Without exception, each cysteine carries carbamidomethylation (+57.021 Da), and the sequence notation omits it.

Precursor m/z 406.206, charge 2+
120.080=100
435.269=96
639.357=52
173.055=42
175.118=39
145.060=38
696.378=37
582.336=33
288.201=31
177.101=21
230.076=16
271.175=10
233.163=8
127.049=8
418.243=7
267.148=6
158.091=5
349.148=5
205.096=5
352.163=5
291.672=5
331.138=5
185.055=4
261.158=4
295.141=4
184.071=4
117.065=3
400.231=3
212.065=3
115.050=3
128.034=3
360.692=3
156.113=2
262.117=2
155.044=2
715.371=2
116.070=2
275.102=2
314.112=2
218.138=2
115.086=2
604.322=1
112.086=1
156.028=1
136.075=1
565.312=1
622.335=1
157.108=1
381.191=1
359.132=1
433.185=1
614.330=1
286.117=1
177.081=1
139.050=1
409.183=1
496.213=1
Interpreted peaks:
112.086: immonium R-NH3
115.050: internal-GG
120.080: immonium F
145.060: a2
155.044: b2-H2O
156.028: b2-NH3
157.108: y1-H2O
158.091: y1-NH3
173.055: b2
175.118: y1
177.101: internal-GF-CO
205.096: internal-GF
212.065: b3-H2O
230.076: b3
233.163: internal-FL-CO
261.158: internal-FL
262.117: internal-GGF
267.148: internal-FF-CO
271.175: y2-NH3
288.201: y2
291.672: y4++
295.141: internal-FF
352.163: internal-GFF
359.132: b4-H2O
409.183: internal-GGFF
418.243: y3-NH3
435.269: y3
565.312: y4-NH3
582.336: y4
622.335: y5-NH3
639.357: y5
696.378: y6
Ranked matches:
1) N[Deamidated]GGFFLR: very strong
Molecular formula: C38H54N10O10; Monoisotopic mass: 810.4024 Da; Bonds covered: 6 of 6; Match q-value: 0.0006; Organism: Homo sapiens

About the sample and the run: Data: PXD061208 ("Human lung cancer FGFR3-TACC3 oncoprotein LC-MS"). Sample source (organism): Homo sapiens. Sample details: strain: A549; material: cell lysate immunoprecipitate; extract: anti-FLAG immunoprecipitation. Enzyme: trypsin. Instrument used: Orbitrap Exploris 480. Fragmentation used: HCD.